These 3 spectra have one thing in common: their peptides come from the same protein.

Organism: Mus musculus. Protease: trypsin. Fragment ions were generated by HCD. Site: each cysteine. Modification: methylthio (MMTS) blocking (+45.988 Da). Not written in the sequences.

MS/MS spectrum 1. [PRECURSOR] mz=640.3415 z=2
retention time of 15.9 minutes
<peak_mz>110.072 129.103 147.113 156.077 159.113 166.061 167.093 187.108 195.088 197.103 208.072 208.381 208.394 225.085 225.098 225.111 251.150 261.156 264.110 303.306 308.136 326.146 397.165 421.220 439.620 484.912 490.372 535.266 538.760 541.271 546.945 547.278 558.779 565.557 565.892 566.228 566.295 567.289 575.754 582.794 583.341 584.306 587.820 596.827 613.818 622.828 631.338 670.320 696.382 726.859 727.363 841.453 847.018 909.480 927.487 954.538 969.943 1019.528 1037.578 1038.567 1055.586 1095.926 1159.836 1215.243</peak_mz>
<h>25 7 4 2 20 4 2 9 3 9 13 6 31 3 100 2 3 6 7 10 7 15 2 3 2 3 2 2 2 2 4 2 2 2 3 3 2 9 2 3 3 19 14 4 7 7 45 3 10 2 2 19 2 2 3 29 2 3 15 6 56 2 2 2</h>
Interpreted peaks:
mz,ion
147.113,y1+
261.156,y2+
584.306,y5+
841.453,y7+
954.538,y8+
1055.586,y9+
596.827,y10++
225.098,b2+
326.146,b3+
696.382,b6+
1019.528,b9+
567.289,b10++
129.103,y1-H2O+
566.295,y5-H2O+
1037.578,y9-H2O+
1038.567,y9-NH3+
587.820,y10-H2O++
308.136,b3-H2O+
421.220,b4-H2O+
558.779,b10-NH3++
197.103,a2+
631.338,precursor-H2O++
110.072,H immonium
Best hit: SHTITRPPENK (0.99)

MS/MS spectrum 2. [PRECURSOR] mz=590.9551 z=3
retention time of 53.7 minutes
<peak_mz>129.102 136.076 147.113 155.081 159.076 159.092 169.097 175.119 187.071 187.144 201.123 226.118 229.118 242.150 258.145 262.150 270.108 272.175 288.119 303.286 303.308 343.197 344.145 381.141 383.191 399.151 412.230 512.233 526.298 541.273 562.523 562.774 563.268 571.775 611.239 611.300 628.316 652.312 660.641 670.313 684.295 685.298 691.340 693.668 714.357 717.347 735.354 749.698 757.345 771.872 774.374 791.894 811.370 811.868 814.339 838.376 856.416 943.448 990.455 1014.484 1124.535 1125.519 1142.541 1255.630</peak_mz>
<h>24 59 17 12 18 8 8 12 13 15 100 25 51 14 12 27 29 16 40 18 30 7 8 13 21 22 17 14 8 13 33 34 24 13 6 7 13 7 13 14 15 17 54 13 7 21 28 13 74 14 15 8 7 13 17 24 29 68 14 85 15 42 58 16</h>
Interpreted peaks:
mz,ion
147.113,y1+
412.230,y3+
541.273,y4+
670.313,y5+
757.345,y6+
856.416,y7+
943.448,y8+
1014.484,y9+
1142.541,y10+
571.775,y10++
1255.630,y11+
628.316,y11++
714.357,y13++
771.872,y14++
229.118,b2+
344.145,b3+
129.102,y1-H2O+
258.145,y2-NH3+
1124.535,y10-H2O+
1125.519,y10-NH3+
562.774,y10-H2O++
611.300,b6-H2O+
201.123,a2+
159.076,internal AS
187.071,internal DA
242.150,internal IQ
270.108,internal DAT-H2O
288.119,internal DAT
343.197,internal TIQ
Best hit: VEDATIQASVSEEHQK (0.99)

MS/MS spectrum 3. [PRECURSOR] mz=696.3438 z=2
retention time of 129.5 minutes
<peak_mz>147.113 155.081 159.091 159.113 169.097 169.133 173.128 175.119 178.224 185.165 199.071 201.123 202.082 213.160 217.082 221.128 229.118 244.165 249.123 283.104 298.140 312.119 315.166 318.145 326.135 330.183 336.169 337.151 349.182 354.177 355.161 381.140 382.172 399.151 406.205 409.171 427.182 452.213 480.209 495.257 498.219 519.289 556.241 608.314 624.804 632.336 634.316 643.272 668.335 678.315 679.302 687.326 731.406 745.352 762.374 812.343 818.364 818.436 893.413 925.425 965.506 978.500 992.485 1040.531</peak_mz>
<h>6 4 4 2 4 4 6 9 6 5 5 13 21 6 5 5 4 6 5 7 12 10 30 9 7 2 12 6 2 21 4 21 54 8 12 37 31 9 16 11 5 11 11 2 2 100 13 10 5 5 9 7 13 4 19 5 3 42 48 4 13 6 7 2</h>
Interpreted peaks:
mz,ion
175.119,y1+
632.336,y6+
731.406,y7+
818.436,y8+
965.506,y9+
326.135,b3+
427.182,b4+
409.171,b4-H2O+
556.241,b5-H2O+
643.272,b6-H2O+
199.071,a2+
298.140,a3+
Best hit: (-17.03)-QDVTFSVPSSSVR (0.99)

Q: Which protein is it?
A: Paternally-expressed gene 3 protein (Peg3, Q3URU2).